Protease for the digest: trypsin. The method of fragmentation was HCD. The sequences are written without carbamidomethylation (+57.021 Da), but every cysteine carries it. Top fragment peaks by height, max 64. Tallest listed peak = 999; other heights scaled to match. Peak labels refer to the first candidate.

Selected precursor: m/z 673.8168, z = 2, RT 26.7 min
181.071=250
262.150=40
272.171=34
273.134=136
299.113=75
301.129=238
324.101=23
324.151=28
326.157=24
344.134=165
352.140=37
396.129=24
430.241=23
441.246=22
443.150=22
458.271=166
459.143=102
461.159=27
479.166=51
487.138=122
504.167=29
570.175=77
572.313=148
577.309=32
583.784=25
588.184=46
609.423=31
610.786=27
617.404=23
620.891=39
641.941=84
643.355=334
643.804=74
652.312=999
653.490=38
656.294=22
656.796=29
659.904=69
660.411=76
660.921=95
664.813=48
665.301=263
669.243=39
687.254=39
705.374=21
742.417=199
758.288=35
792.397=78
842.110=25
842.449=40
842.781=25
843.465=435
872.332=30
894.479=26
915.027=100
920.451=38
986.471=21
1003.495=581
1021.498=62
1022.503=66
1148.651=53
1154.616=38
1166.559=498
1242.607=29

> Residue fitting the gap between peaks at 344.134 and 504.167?
The spacing of 160.033 matches cysteine (C) with carbamidomethylation, whose residue mass is 160.031.

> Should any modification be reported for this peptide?
Yes. Reportable: carbamylation on the N-terminus.

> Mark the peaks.
mz,ion
262.150,y_2+ +SR
458.271,y_4+ +PV
572.313,y_5+ +N
643.355,y_6+ +A
742.417,y_7+ +V
843.465,y_8+ +T
1003.495,y_9+ +C
1166.559,y_10+ +Y
583.784,y_10++
181.071,b_1+ +[Carbamyl]-H
344.134,b_2+ +Y
504.167,b_3+ +C
441.246,y_4-NH3+
986.471,y_9-NH3+
872.332,b_7-NH3+
664.813,prec-H2O++
665.301,prec-NH3++
324.101,internal-YC

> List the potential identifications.
[Carbamyl]-HYCTVANPVSR (confident, 99%)

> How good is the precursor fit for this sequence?
Calculated m/z: 673.8171; error: -0.5 ppm.

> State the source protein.
Major vault protein (MVP, Q14764), residues 57 to 67.

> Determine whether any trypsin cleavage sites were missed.
It has none.

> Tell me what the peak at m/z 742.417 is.
m/z 742.417 is assigned as y_7+, that is, the last 7 residues (VANPVSR), charge 1+.